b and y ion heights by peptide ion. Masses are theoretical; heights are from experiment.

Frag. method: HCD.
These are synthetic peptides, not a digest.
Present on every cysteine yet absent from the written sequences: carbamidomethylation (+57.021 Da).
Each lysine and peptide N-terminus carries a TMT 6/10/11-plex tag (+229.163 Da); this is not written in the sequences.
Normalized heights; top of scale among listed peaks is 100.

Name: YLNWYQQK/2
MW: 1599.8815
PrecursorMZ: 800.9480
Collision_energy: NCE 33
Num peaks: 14
376.2757 57 y1
393.2336 100 b1
504.3343 41 y2
506.3176 54 b2
620.3605 71 b3
632.3929 49 y3
795.4562 62 y4
806.4398 48 b4
969.5032 29 b5
981.5355 28 y5
1095.5785 37 y6
1097.5618 19 b6
1208.6625 33 y7
1225.6204 13 b7

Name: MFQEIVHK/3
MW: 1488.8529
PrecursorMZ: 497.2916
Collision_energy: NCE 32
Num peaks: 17
257.1710 81 y2^2
306.7052 22 y3^2
361.2107 8 b1
363.2472 6 y4^2
376.2757 57 y1
427.7685 1 y5^2
508.2791 17 b2
513.3347 100 y2
557.7995 3 b7^2
565.3320 2 y7^2
612.4031 41 y3
636.3377 27 b3
725.4871 5 y4
765.3802 97 b4
854.5297 2 y5
878.4644 44 b5
977.5328 22 b6

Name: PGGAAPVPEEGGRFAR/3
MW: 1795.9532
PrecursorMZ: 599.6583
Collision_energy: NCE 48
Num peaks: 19
175.1190 27 y1
246.1561 6 y2
332.1879 12 y6^2
384.2444 5 b2
393.2245 10 y3
396.7092 6 y7^2
441.2659 29 b3
509.7569 13 y9^2
512.3030 100 b4
549.3256 1 y4
583.3401 98 b5
607.8174 2 y11^2
663.3685 3 y6
680.3929 5 b6
779.4613 4 b7
792.4111 2 y7
921.4537 1 y8
1018.5065 6 y9
1214.6277 1 y11

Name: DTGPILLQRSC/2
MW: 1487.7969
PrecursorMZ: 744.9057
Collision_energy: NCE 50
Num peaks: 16
179.0485 38 y1
266.0805 26 y2
345.1971 81 b1
422.1816 7 y3
446.2448 28 b2
503.2663 100 b3
550.2402 4 y4
600.3190 27 b4
663.3243 4 y5
713.4031 35 b5
776.4083 3 y6
826.4872 9 b6
939.5712 1 b7
986.5452 1 y8
1043.5667 2 y9
1144.6143 3 y10

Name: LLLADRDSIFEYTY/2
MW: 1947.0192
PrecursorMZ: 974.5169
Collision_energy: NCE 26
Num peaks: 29
182.0812 5 y1
283.1288 35 y2
343.2543 40 b1
446.1922 15 y3
456.3383 31 b2
513.8109 33 b7^2
557.3269 5 b8^2
569.4224 20 b3
575.2347 4 y4
613.8690 11 b9^2
640.4595 9 b4
687.4031 18 b10^2
722.3032 7 y5
751.9244 97 b11^2
755.4865 37 b5
833.4561 96 b12^2
883.9799 100 b13^2
911.5876 2 b6
922.4193 4 y7
1026.6145 12 b7
1113.6465 2 b8
1193.5474 14 y9
1226.7306 7 b9
1308.5742 2 y10
1373.7991 5 b10
1379.6113 3 y11
1492.6954 2 y12
1502.8416 7 b11
1605.7795 1 y13

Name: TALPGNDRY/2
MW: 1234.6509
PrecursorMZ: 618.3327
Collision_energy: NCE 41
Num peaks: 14
182.0812 7 y1
331.2179 39 b1
338.1823 54 y2
402.2550 100 b2
453.2092 3 y3
515.3391 100 b3
527.7958 5 b8^2
624.2736 6 y5
669.4133 15 b5
721.3264 46 y6
783.4562 7 b6
834.4105 12 y7
898.4832 20 b7
905.4476 21 y8